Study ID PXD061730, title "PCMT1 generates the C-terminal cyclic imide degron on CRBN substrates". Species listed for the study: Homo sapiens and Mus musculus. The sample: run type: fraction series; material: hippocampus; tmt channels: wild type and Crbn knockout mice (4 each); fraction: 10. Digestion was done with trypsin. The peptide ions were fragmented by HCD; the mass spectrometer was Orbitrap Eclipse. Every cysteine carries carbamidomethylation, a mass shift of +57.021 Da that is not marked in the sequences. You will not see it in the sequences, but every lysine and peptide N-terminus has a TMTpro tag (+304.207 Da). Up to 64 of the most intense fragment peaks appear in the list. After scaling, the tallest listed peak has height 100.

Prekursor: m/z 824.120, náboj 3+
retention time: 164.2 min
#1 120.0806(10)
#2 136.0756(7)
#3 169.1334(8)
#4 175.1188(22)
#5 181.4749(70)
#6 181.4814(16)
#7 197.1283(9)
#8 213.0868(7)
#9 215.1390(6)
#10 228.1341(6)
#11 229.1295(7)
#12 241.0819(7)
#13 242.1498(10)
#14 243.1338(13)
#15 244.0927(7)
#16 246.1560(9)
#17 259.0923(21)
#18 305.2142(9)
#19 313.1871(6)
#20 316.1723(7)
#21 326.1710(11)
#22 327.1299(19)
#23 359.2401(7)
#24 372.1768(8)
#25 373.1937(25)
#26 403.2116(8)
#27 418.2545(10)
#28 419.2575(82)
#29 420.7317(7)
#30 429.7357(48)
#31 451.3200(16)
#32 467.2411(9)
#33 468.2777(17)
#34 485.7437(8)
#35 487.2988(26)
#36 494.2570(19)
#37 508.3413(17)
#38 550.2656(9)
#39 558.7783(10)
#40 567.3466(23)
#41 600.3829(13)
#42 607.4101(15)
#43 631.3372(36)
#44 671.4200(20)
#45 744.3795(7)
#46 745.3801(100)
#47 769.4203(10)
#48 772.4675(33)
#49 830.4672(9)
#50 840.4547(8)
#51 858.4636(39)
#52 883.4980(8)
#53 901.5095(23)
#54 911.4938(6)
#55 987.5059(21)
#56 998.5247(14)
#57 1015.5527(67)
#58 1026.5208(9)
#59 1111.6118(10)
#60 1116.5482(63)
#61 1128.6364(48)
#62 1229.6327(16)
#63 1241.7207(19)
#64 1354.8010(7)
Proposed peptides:
#1 NPDNLEELLLNETALGALAR [secure]
Formula: C101[13C]7H181N27[15N]2O36; Calculated monoisotopic mass: 2469.3400 Da; Explained intensity: 67%; Backbone bonds with an ion: 17 of 19; Stretches of unproven order: P2-D3, G16-A17
Fragment ions: 745.3801 is b4; 419.2575 is b1; 1015.5527 is y10; 1116.5482 is b7; 1128.6364 is y11; 858.4636 is b5; 631.3372 is b3; 772.4675 is y8; 487.2988 is y5; 901.5095 is y9; 175.1188 is y1; 259.0923 is int EE; 987.5059 is b6; 671.4200 is y7; 327.1299 is int PDN; 1241.7207 is y12; 1229.6327 is b8; 998.5247 is y10-17; 600.3829 is y6; 243.1338 is int LE; 242.1498 is int ALG; 1111.6118 is y11-17; 246.1560 is y2; 305.2142 is cleaved tag; 830.4672 is a5; 372.1768 is int LEE; 840.4547 is b5-18; 883.4980 is y9-18; 244.0927 is int NE; 213.0868 is int PD; 359.2401 is y3; 241.0819 is int EE-18; 1354.8010 is y13; 229.1295 is y2-17; 228.1341 is int NL; 313.1871 is int ALGA; 215.1390 is int LE-28